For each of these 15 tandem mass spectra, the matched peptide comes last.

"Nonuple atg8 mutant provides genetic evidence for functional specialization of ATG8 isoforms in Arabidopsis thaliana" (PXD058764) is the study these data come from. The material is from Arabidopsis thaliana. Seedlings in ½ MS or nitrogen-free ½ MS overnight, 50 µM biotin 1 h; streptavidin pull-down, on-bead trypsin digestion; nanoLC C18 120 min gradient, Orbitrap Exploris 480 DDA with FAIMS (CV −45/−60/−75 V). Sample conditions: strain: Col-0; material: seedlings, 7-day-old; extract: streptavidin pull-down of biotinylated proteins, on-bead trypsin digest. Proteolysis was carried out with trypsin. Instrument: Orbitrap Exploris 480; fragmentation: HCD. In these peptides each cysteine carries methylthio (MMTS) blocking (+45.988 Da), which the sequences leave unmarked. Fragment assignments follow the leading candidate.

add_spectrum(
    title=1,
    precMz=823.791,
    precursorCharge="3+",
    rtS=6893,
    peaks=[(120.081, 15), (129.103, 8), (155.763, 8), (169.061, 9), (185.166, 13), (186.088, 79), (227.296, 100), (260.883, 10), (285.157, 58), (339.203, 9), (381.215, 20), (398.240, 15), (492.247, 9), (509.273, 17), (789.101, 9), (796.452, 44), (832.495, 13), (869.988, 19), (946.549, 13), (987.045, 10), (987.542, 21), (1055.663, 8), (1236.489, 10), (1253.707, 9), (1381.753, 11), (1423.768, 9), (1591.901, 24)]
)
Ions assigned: 381.215 (y3 +FSK), 509.273 (y4 +Q), 832.495 (y7 +PLL), 946.549 (y8 +N), 1253.707 (y11 +GHI), 1381.753 (y12 +Q), 1591.901 (y14 +PI), 796.452 (y14++), 869.988 (y15++ +F), 987.045 (y17++ +FS), 186.088 (b2 +AN), 285.157 (b3 +V), 398.240 (b4 +L), 129.103 (y1-H2O), 492.247 (y4-NH3), 169.061 (b2-NH3), 339.203 (int PIQ), 120.081 (immonium F), 987.542 (y17++ isotope)
Possible sequences:
1. ANVLVFSFPIQGHINPLLQFSK | firm
Cleavages seen: 12 of 21 | Order not shown by the fragments: A1-N2, F6-S7, P9-I10, G12-I14, P16-L18, F20-K22

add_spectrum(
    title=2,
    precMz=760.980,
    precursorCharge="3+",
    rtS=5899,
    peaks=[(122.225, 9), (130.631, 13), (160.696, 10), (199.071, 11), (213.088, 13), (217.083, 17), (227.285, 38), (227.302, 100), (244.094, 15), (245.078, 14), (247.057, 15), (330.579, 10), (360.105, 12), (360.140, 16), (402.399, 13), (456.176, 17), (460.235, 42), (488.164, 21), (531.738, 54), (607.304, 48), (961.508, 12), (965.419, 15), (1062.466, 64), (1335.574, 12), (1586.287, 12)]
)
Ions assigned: 460.235 (y4), 607.304 (y5 +F), 965.419 (y8 +DQD), 1062.466 (y9 +P), 531.738 (y9++), 1335.574 (y12 +GSE), 245.078 (b2 +DE), 360.105 (b3 +D), 488.164 (b4 +Q), 217.083 (a2), 213.088 (int PD), 244.094 (int DQ), 247.057 (int PC), 360.140 (int PCI), 456.176 (int PDQD)
Possible sequences:
1. DEDQPCIVGSEPDQDFPGMR | good
Cleavages seen: 8 of 19 | Order not shown by the fragments: D1-E2, P5-V8, G9-E11, D13-D15, P17-R20

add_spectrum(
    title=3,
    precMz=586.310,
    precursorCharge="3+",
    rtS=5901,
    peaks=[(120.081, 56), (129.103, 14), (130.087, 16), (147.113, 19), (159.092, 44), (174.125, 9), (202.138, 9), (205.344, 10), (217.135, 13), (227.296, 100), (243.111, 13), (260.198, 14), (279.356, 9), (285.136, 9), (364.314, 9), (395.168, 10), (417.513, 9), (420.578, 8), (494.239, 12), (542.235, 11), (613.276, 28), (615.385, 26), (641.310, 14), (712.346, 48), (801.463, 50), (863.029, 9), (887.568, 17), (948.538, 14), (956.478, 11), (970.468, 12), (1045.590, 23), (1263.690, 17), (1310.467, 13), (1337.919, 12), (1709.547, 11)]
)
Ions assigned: 147.113 (y1 +K), 260.198 (y2 +I), 615.385 (y5 +NQI), 801.463 (y6 +W), 948.538 (y7 +F), 1045.590 (y8 +P), 1263.690 (y10 +FA), 494.239 (b5), 641.310 (b6 +F), 712.346 (b7 +A), 956.478 (b9 +PF), 129.103 (y1-H2O), 130.087 (y1-NH3), 243.111 (int NQ), 285.136 (int HF), 395.168 (int DAAH), 120.081 (immonium F), 159.092 (immonium W)
Possible sequences:
1. VDAAHFAPFWNQIIK | firm
Cleavages seen: 8 of 14 | Order not shown by the fragments: V1-H5, N11-I13

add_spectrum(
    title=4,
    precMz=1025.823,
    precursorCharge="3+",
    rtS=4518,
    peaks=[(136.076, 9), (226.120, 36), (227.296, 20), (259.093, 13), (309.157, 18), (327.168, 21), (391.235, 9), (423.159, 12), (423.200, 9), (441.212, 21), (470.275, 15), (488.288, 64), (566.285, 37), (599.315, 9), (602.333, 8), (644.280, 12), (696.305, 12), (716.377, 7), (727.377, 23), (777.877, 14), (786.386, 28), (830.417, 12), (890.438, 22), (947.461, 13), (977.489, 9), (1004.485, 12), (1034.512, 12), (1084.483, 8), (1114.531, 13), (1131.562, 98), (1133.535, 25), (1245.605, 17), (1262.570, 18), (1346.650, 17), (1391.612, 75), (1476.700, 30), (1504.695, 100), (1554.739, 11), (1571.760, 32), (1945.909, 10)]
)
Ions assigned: 391.235 (y3 +PFK), 488.288 (y4 +P), 602.333 (y5 +N), 716.377 (y6 +N), 830.417 (y7 +N), 977.489 (y8 +F), 1034.512 (y9 +G), 1131.562 (y10 +P), 566.285 (y10++), 1245.605 (y11 +N), 1346.650 (y12 +T), 1571.760 (y14 +PQ), 786.386 (y14++), 470.275 (b4), 599.315 (b5 +E), 727.377 (b6 +Q), 890.438 (b7 +Y), 947.461 (b8 +G), 1004.485 (b9 +G), 1133.535 (b10 +E), 1262.570 (b11 +E), 1391.612 (b12 +E), 696.305 (b12++), 1504.695 (b13 +L), 1114.531 (y10-NH3), 1554.739 (y14-NH3), 777.877 (y14-NH3++), 1476.700 (a13), 226.120 (int PQ), 259.093 (int EE), 309.157 (int NPP), 327.168 (int PQT), 423.200 (int NNPP), 441.212 (int PQTN), 644.280 (int PGFNNN), 136.076 (immonium Y)
Possible sequences:
1. RALEEQYGGEEELPQTNPGFNNNPPFK | firm
Cleavages seen: 20 of 26 | Order not shown by the fragments: R1-E4, P14-Q15, P25-K27

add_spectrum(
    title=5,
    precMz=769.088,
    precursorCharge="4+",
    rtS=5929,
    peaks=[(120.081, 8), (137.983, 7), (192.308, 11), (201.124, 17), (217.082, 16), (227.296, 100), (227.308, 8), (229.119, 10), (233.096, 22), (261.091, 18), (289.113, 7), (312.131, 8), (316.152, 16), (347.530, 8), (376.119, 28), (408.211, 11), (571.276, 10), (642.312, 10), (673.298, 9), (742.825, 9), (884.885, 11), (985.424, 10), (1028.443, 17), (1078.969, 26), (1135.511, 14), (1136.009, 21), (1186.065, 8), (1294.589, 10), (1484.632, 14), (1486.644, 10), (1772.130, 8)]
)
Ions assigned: 408.211 (y4), 571.276 (y5 +Y), 642.312 (y6 +A), 1484.632 (y13), 742.825 (y13++), 884.885 (y15++ +FH), 1028.443 (y18++ +SAE), 1078.969 (y19++ +T), 1135.511 (y20++ +I), 261.091 (b2 +ME), 376.119 (b3 +D), 233.096 (a2), 201.124 (int LS), 217.082 (int SE), 229.119 (int DL), 316.152 (int DLS), 120.081 (immonium F), 1136.009 (y20++ isotope)
Possible sequences:
1. MEDLSEVITSAEFHPTHCNMLAYSSSK | good
Cleavages seen: 10 of 26 | Order not shown by the fragments: M1-E2, L4-V7, S10-E12, F13-H14, P15-L21, S24-K27

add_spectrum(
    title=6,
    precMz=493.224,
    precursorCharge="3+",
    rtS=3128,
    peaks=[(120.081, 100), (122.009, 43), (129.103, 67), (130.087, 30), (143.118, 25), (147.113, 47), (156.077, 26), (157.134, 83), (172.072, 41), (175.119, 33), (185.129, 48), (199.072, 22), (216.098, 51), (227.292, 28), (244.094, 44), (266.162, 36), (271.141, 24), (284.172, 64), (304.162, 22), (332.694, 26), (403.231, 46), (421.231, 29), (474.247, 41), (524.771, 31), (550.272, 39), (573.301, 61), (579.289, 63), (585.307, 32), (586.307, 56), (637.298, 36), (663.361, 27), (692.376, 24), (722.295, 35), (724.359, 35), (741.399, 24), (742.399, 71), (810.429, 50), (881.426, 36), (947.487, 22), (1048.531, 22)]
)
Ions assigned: 175.119 (y1 +R), 304.162 (y2 +E), 403.231 (y3 +V), 550.272 (y4 +M[+15.9949]), 637.298 (y5 +S), 579.289 (b5), 692.376 (b6 +L), 573.301 (y5-CH4SO), 722.295 (y6-CH4SO)
Possible sequences:
1. VVHDQLCSM[+15.9949]VER | firm
Cleavages seen: 7 of 11 | Order not shown by the fragments: V1-Q5

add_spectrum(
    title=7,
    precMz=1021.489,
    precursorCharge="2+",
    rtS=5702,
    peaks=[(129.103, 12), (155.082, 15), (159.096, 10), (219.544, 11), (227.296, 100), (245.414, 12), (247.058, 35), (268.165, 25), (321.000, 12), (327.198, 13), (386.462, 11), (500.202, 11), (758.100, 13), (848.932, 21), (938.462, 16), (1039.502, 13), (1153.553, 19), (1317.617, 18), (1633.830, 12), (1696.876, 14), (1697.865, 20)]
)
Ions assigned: 938.462 (y8), 1039.502 (y9 +T), 1153.553 (y10 +N), 1696.876 (y15), 848.932 (y15++), 247.058 (b2 +CP), 500.202 (b5 +VPG), 129.103 (y1-H2O), 268.165 (int PGI), 1697.865 (y15 isotope)
Possible sequences:
1. CPVPGILYNTNTVESFNK | good
Cleavages seen: 6 of 17 | Order not shown by the fragments: C1-P2, P4-G5, I6-Y8, N11-K18

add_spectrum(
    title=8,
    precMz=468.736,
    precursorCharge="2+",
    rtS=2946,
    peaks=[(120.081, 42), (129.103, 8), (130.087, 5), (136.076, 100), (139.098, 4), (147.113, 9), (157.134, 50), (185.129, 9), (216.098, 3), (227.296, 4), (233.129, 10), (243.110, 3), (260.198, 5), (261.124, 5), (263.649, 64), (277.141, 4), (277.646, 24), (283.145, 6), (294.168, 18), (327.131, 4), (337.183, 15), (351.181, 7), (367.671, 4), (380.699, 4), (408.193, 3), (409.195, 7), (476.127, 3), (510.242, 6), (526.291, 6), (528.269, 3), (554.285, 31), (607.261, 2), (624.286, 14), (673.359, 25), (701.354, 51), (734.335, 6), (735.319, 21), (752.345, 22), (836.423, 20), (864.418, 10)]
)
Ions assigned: 147.113 (y1 +K), 260.198 (y2 +L), 409.195 (y3 +C), 510.242 (y4 +T), 624.286 (y5 +N), 752.345 (y6 +Q), 185.129 (b2 +AL), 129.103 (y1-H2O), 130.087 (y1-NH3), 607.261 (y5-NH3), 734.335 (y6-H2O), 735.319 (y6-NH3), 367.671 (y6-H2O++), 157.134 (a2)
Possible sequences:
1. ALQNTCLK | firm
Cleavages seen: 6 of 7 | Order not shown by the fragments: A1-L2

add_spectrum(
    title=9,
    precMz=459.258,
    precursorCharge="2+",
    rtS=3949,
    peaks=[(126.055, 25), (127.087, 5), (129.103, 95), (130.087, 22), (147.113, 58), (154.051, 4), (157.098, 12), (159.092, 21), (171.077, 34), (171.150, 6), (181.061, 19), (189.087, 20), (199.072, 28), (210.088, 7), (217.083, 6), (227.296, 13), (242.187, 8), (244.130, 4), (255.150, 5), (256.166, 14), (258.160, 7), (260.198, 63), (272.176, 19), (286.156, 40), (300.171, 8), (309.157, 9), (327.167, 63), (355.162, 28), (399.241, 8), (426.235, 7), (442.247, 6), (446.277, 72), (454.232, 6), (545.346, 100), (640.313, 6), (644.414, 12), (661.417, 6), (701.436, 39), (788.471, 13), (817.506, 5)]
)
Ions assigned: 147.113 (y1 +K), 260.198 (y2 +L), 446.277 (y3 +W), 545.346 (y4 +V), 644.414 (y5 +V), 701.436 (y6 +G), 788.471 (y7 +S), 217.083 (b2 +ES), 129.103 (y1-H2O), 130.087 (y1-NH3), 242.187 (y2-H2O), 199.072 (b2-H2O), 355.162 (b4-H2O), 454.232 (b5-H2O), 640.313 (b6-H2O), 189.087 (a2), 157.098 (int GV), 244.130 (int SGV), 256.166 (int GVV), 258.160 (int VW-CO), 272.176 (int WL-CO), 286.156 (int VW), 300.171 (int WL), 399.241 (int VWL), 442.247 (int GVVW), 159.092 (immonium W)
Possible sequences:
1. ESGVVWLK | firm
Cleavages seen: 7 of 7 | Order not shown by the fragments: none

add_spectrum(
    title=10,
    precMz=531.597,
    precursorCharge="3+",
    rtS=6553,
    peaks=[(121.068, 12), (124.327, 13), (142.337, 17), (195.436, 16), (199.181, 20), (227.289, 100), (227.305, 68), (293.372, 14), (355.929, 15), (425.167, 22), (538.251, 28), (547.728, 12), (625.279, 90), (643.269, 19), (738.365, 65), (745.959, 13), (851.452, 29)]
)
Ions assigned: 425.167 (y3 +CTR), 538.251 (y4 +L), 625.279 (y5 +S), 738.365 (y6 +L), 851.452 (y7 +L), 643.269 (b6)
Possible sequences:
1. EANQEAVLLSLCTR | good
Cleavages seen: 6 of 13 | Order not shown by the fragments: E1-A6, C12-R14

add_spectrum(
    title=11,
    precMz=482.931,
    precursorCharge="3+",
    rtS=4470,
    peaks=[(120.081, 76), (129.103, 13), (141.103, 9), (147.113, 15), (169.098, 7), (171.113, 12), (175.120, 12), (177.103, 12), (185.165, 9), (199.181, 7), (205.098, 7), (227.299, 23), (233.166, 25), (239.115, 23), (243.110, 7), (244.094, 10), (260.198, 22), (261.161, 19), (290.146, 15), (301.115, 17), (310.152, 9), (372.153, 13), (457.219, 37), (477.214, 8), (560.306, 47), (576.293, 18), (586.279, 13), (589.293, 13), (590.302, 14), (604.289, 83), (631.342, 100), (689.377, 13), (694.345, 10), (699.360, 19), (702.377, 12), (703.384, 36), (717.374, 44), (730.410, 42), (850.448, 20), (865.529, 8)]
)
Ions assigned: 147.113 (y1 +K), 260.198 (y2 +L), 560.306 (y5 +GNE), 631.342 (y6 +A), 730.410 (y7 +V), 239.115 (b2 +HT), 310.152 (b3 +A), 457.219 (b4 +F), 604.289 (b5 +F), 717.374 (b6 +L), 129.103 (y1-H2O), 586.279 (b5-H2O), 699.360 (b6-H2O), 576.293 (a5), 689.377 (a6), 171.113 (int VA), 233.166 (int FL-CO), 243.110 (int AGN), 244.094 (int NE), 261.161 (int FL), 301.115 (int GNE), 372.153 (int AGNE), 120.081 (immonium F)
Possible sequences:
1. HTAFFLVAGNELK | firm
Cleavages seen: 9 of 12 | Order not shown by the fragments: H1-T2, G9-E11

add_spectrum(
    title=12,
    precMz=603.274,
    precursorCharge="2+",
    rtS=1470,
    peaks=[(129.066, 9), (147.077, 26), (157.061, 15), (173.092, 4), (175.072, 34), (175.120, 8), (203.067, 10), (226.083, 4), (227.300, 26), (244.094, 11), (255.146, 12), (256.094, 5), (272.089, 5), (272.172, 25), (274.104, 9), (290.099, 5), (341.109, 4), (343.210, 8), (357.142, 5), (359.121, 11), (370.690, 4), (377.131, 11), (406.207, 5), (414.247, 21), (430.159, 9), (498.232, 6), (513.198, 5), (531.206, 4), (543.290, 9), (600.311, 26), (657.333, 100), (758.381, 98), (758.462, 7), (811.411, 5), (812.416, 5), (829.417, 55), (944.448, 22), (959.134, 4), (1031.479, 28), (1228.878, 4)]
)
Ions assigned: 175.120 (y1 +R), 272.172 (y2 +P), 343.210 (y3 +A), 414.247 (y4 +A), 543.290 (y5 +E), 600.311 (y6 +G), 657.333 (y7 +G), 758.381 (y8 +T), 829.417 (y9 +A), 944.448 (y10 +D), 1031.479 (y11 +S), 175.072 (b2 +SS), 377.131 (b4 +SD), 255.146 (y2-NH3), 370.690 (y8-H2O++), 811.411 (y9-H2O), 406.207 (y9-H2O++), 157.061 (b2-H2O), 244.094 (b3-H2O), 359.121 (b4-H2O), 430.159 (b5-H2O), 531.206 (b6-H2O), 147.077 (a2), 173.092 (int AT), 203.067 (int SD), 256.094 (int SDA-H2O), 272.089 (int SSD-H2O), 274.104 (int SDA), 290.099 (int SSD)
Possible sequences:
1. SSSDATGGEAAPR | firm
Cleavages seen: 11 of 12 | Order not shown by the fragments: none

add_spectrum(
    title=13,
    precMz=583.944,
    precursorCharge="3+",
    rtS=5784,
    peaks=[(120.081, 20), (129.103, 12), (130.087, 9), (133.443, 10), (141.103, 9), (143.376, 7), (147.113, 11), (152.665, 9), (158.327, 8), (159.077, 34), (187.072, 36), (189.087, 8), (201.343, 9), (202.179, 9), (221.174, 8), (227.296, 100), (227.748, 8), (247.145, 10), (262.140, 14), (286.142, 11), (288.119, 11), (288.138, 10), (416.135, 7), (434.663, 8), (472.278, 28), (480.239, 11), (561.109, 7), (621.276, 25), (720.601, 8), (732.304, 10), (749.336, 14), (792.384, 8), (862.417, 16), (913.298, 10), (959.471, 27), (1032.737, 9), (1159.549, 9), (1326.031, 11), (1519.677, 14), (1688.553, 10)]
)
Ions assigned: 147.113 (y1 +K), 262.140 (y2 +D), 472.278 (y4 +PL), 621.276 (y5 +C), 749.336 (y6 +Q), 862.417 (y7 +L), 959.471 (y8 +P), 480.239 (y8++), 1159.549 (y10 +EA), 187.072 (b2 +GE), 286.142 (b3 +V), 129.103 (y1-H2O), 130.087 (y1-NH3), 732.304 (y6-NH3), 159.077 (a2), 247.145 (int VF), 288.119 (int SAE), 120.081 (immonium F)
Possible sequences:
1. GEVFSAEAPLQCPLDK | firm
Cleavages seen: 10 of 15 | Order not shown by the fragments: G1-E2, F4-A6, E7-A8, P13-L14

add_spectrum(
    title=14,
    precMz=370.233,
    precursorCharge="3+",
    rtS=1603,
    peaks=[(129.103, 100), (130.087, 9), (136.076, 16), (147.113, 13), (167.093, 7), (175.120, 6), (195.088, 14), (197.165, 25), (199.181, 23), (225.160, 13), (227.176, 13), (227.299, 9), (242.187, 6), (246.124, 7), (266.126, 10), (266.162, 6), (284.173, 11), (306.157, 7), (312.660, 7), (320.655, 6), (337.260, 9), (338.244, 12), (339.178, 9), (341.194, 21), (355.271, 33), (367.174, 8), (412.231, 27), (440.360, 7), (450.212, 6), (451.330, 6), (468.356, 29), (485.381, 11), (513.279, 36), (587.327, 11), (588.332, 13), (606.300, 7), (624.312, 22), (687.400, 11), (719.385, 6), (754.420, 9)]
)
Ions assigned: 147.113 (y1 +K), 284.173 (y2 +H), 341.194 (y3 +G), 412.231 (y4 +A), 513.279 (y5 +T), 754.420 (y7 +LQ), 242.187 (b2 +KL), 355.271 (b3 +I), 468.356 (b4 +L), 129.103 (y1-H2O), 130.087 (y1-NH3), 266.162 (y2-H2O), 624.312 (y6-NH3), 312.660 (y6-NH3++), 225.160 (b2-NH3), 337.260 (b3-H2O), 338.244 (b3-NH3), 451.330 (b4-NH3), 440.360 (a4), 167.093 (int GH-CO), 195.088 (int GH), 199.181 (int LI-CO), 227.176 (int LI), 266.126 (int AGH), 367.174 (int TAGH)
Possible sequences:
1. KLILQTAGHK | firm
Cleavages seen: 8 of 9 | Order not shown by the fragments: K1-L2

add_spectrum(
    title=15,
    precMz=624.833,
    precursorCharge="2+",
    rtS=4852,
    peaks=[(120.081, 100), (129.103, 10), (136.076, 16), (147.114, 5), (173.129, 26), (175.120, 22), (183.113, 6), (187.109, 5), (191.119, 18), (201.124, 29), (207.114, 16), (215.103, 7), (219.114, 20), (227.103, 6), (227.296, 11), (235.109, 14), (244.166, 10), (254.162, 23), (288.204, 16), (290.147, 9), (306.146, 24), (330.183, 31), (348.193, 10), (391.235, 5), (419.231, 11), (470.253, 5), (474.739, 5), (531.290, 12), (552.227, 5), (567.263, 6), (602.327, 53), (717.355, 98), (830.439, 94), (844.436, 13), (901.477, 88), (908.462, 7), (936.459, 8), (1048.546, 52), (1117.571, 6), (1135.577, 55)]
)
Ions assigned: 175.120 (y1 +R), 288.204 (y2 +I), 531.290 (y4 +NE), 602.327 (y5 +A), 717.355 (y6 +D), 830.439 (y7 +L), 901.477 (y8 +A), 1048.546 (y9 +F), 1135.577 (y10 +S), 201.124 (b2 +IS), 348.193 (b3 +F), 419.231 (b4 +A), 1117.571 (y10-H2O), 183.113 (b2-H2O), 330.183 (b3-H2O), 173.129 (a2), 391.235 (a4), 191.119 (int FA-CO), 207.114 (int SF-CO), 219.114 (int FA), 235.109 (int SF), 306.146 (int SFA), 120.081 (immonium F)
Possible sequences:
1. ISFALDANEIR | firm
Cleavages seen: 9 of 10 | Order not shown by the fragments: N8-E9